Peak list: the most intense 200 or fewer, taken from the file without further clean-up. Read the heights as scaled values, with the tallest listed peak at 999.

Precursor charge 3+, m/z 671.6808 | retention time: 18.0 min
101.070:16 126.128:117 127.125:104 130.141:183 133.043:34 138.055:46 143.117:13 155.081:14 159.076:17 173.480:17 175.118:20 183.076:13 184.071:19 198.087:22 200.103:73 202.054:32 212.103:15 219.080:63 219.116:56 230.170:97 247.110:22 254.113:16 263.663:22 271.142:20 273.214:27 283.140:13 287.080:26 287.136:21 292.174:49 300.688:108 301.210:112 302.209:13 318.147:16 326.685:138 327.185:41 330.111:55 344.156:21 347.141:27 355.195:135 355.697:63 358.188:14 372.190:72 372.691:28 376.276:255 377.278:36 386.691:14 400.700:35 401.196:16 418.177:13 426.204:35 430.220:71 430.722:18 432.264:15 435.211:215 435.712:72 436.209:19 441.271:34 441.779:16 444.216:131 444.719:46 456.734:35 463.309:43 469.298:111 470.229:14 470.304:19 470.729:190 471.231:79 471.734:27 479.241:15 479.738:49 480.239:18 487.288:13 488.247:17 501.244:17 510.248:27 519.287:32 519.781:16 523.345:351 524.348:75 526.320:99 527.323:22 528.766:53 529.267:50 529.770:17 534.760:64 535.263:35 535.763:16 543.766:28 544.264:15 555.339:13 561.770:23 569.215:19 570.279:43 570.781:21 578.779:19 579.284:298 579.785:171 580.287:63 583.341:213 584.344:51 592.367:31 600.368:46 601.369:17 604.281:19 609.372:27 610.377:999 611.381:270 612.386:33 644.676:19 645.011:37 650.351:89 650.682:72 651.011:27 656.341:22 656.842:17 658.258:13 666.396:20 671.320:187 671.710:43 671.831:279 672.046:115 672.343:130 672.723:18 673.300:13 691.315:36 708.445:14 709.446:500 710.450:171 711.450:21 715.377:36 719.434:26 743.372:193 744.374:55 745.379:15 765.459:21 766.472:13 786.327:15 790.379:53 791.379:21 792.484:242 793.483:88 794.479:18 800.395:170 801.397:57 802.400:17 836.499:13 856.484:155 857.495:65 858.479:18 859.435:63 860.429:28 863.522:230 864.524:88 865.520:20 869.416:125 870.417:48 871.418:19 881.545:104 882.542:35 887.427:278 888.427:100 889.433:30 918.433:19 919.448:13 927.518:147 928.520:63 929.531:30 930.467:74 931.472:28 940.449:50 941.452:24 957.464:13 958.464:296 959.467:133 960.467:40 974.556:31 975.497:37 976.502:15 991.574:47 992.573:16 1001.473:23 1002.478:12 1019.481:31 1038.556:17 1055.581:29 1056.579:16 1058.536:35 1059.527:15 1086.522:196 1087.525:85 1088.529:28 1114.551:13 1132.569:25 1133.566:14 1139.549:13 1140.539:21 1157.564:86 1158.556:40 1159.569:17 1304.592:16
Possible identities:
- (tmt)-APAGGC(cam)GSAQAM(ox)VSFK(tmt): 99%
Modified residues: a TMT 6/10/11-plex tag on the N-terminus, carbamidomethylation on C6, oxidation on M12 and a TMT 6/10/11-plex tag on K16
Monoisotopic mass: 2012.0225 Da
Error: -1.0 ppm
Share of listed intensity explained: 62%
From protein: Uncharacterized protein (CHLRE_07g321400v5, A0A2K3DJ22)
Location: 1041-1056
Species: Chlamydomonas reinhardtii
Neutral mass: 2012.021 Da
Order not fixed by the main ion series: P2-A3
Fragment assignments:
376.276,y1+
523.345,y2+
610.377,y3+
709.446,y4+
856.484,y5+
927.518,y6+
1055.581,y7+
301.210,b1+
469.298,b3+
526.320,b4+
583.341,b5+
743.372,b6+
800.395,b7+
887.427,b8+
958.464,b9+
1086.522,b10+
1157.564,b11+
1304.592,b12+
592.367,y3-H2O+
792.484,y5-CH4SO+
863.522,y6-CH4SO+
991.574,y7-CH4SO+
1038.556,y7-NH3+
519.287,y7-H2O++
519.781,y7-NH3++
869.416,b8-H2O+
940.449,b9-H2O+
1139.549,b11-H2O+
1140.539,b11-NH3+
273.214,a1+
715.377,a6+
859.435,a8+
930.467,a9+
650.351,precursor-CH4SO+++
159.076,int(SA)
200.103,int(AQ)
219.080,int(AM(ox))
219.116,int(M(ox)V-CO)
247.110,int(M(ox)V)
271.142,int(AQA)
283.140,int(PAGG)
287.136,int(SAQ)
318.147,int(AM(ox)V)
344.156,int(GSAQ)
347.141,int(QAM(ox))
418.177,int(AQAM(ox))
101.070,immonium Q
133.043,immonium C(cam)
230.170,whole tag
126.128,tag reporter
127.125,tag reporter
130.141,tag reporter
377.278,y1+ M+1
470.304,b3+ M+1
524.348,y2+ M+1
527.323,b4+ M+1
584.344,b5+ M+1
611.381,y3+ M+1
612.386,y3+ M+2
650.682,precursor-CH4SO+++ M+1
651.011,precursor-CH4SO+++ M+2
710.450,y4+ M+1
711.450,y4+ M+2
744.374,b6+ M+1
745.379,b6+ M+2
793.483,y5-CH4SO+ M+1
801.397,b7+ M+1
802.400,b7+ M+2
857.495,y5+ M+1
864.524,y6-CH4SO+ M+1
865.520,y6-CH4SO+ M+2
870.417,b8-H2O+ M+1
871.418,b8-H2O+ M+2
888.427,b8+ M+1
889.433,b8+ M+2
928.520,y6+ M+1
929.531,y6+ M+2
931.472,a9+ M+1
941.452,b9-H2O+ M+1
959.467,b9+ M+1
960.467,b9+ M+2
992.573,y7-CH4SO+ M+1
1056.579,y7+ M+1
1087.525,b10+ M+1
1088.529,b10+ M+2

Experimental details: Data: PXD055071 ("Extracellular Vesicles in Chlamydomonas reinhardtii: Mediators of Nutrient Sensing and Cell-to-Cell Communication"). Sample from Chlamydomonas reinhardtii. Recorded for this sample: material: extracellular vesicles from culture medium. Cleavage enzyme: trypsin. Recorded with HCD fragmentation (instrument: Orbitrap Fusion).